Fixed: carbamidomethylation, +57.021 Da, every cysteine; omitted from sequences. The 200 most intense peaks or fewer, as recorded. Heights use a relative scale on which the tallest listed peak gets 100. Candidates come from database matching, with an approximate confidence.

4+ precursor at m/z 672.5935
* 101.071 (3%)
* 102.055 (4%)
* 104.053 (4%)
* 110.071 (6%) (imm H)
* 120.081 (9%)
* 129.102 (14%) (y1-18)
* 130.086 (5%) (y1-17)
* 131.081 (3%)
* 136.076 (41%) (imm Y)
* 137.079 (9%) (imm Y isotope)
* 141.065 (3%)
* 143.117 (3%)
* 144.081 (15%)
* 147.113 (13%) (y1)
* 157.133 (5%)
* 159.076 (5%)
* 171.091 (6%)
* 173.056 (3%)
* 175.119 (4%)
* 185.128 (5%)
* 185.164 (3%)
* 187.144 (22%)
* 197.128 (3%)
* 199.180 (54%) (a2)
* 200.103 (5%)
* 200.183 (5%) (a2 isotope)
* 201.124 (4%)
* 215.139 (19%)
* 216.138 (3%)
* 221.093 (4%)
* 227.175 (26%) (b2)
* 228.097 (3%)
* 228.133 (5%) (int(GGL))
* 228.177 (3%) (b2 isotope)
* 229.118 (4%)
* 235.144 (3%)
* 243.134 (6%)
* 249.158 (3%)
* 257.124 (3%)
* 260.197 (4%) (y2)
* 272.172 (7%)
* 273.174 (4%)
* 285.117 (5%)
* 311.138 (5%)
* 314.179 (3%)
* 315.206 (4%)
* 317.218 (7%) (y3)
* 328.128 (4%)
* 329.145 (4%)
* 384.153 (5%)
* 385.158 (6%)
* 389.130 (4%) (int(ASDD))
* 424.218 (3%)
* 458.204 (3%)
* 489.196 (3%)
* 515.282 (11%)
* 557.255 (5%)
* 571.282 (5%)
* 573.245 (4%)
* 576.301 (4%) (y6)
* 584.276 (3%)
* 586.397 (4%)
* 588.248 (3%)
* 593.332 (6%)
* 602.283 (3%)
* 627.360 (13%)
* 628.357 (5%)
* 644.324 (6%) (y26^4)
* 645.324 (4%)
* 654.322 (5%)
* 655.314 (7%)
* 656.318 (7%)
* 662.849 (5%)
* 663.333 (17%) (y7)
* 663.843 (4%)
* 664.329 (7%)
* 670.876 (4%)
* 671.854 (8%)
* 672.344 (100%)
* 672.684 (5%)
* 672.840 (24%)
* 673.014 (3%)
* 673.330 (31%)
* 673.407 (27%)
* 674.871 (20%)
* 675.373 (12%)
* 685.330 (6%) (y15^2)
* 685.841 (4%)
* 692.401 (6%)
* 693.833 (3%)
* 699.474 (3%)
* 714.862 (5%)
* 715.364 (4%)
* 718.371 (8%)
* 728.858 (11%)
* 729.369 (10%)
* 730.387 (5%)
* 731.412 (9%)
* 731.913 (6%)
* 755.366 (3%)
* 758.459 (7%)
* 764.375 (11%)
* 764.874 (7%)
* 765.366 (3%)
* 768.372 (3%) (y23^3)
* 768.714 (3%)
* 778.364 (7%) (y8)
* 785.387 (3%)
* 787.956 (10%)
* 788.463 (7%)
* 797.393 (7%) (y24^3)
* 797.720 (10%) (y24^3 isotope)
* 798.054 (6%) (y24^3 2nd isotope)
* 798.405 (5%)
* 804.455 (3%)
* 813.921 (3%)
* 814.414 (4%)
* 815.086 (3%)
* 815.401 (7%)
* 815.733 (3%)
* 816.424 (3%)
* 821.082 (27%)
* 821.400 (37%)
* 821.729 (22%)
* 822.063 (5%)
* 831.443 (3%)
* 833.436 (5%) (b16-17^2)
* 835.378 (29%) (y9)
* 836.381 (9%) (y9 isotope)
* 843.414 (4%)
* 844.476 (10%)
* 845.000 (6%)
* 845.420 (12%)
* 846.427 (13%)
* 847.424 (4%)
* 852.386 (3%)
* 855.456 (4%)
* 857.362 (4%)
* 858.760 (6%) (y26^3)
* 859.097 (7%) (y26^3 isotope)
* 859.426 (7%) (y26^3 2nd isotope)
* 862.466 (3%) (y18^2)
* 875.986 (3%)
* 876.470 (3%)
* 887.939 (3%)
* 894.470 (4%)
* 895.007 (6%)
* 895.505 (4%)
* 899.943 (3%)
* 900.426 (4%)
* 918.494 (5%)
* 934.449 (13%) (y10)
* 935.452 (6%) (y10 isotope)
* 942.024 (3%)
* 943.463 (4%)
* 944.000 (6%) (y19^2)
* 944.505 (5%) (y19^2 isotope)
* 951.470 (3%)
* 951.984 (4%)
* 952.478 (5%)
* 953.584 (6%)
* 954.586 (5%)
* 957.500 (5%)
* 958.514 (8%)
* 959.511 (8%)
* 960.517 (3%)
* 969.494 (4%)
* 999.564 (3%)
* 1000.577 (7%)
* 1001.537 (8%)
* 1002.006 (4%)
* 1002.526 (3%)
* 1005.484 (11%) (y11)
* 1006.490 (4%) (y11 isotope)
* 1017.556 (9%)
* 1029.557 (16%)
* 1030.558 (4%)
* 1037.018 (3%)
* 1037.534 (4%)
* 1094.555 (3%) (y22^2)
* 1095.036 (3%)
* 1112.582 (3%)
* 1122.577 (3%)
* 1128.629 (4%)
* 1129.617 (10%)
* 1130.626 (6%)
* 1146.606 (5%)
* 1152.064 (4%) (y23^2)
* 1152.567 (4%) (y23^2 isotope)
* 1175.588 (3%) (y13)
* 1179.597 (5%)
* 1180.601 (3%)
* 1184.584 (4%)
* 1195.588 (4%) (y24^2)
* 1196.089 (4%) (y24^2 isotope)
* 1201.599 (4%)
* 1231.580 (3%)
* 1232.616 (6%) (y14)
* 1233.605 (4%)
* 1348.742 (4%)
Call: LLASDDADYKILHGGLAVGDSGSDGIK [secure]
Share of listed intensity explained: 27%; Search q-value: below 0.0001; Observed mass: 2686.345 Da

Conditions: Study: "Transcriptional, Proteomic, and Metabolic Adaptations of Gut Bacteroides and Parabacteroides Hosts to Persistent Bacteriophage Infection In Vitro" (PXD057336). Protease: trypsin. Spectra from Orbitrap Exploris 480, fragmentation method HCD.